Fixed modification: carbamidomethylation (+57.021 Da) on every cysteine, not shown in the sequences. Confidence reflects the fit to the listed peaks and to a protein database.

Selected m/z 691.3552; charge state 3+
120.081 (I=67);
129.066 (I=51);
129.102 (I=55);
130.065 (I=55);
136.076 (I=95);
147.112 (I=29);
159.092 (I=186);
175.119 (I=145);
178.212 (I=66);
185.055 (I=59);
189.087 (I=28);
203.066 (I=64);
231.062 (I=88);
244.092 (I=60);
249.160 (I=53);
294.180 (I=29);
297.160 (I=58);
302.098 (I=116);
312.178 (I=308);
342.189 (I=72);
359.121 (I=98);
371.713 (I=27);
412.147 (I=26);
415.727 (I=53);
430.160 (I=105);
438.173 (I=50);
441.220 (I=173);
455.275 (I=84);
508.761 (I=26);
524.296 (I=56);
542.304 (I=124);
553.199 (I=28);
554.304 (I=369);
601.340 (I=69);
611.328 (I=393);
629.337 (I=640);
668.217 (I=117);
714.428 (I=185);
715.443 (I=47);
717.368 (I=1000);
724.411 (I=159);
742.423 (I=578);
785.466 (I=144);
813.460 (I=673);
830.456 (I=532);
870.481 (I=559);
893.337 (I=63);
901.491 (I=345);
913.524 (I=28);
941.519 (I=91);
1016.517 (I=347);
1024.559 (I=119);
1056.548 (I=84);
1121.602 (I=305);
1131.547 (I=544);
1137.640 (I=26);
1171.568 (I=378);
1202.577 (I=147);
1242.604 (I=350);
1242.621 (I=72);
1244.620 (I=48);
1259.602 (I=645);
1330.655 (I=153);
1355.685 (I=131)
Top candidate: RGGALSSLAGADDALYLEHR (almost certain, 99%)
Modified residues: none
Bond coverage: 16 of 19
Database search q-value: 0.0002
Organism: Trichoplusia ni
Observed mass: 2071.044 Da
Stretches of unproven order: R1-A4
Fragment ions: 175.119 is y1+ +R; 312.178 is y2+ +H; 441.220 is y3+ +E; 554.304 is y4+ +L; 717.368 is y5+ +Y; 830.456 is y6+ +L; 415.727 is y6++; 901.491 is y7+ +A; 1016.517 is y8+ +D; 508.761 is y8++; 1131.547 is y9+ +D; 1202.577 is y10+ +A; 1259.602 is y11+ +G; 1330.655 is y12+ +A; 342.189 is b4+; 455.275 is b5+ +L; 542.304 is b6+ +S; 629.337 is b7+ +S; 742.423 is b8+ +L; 371.713 is b8++; 813.460 is b9+ +A; 870.481 is b10+ +G; 941.519 is b11+ +A; 1056.548 is b12+ +D; 1171.568 is b13+ +D; 1242.604 is b14+ +A; 1355.685 is b15+ +L; 524.296 is b6-H2O+; 611.328 is b7-H2O+; 724.411 is b8-H2O+; 601.340 is a7+; 714.428 is a8+; 785.466 is a9+; 913.524 is a11+; 129.066 is int(GA); 203.066 is int(DD-CO); 231.062 is int(DD); 244.092 is int(GAD); 302.098 is int(ADD); 359.121 is int(GADD); 136.076 is Y immonium

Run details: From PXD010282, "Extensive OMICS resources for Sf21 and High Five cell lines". Species listed for the study: Spodoptera frugiperda and Trichoplusia ni. Protease: trypsin. The peak lists were processed by MaxQuant, which moves fragments of known charge to their 1+ m/z.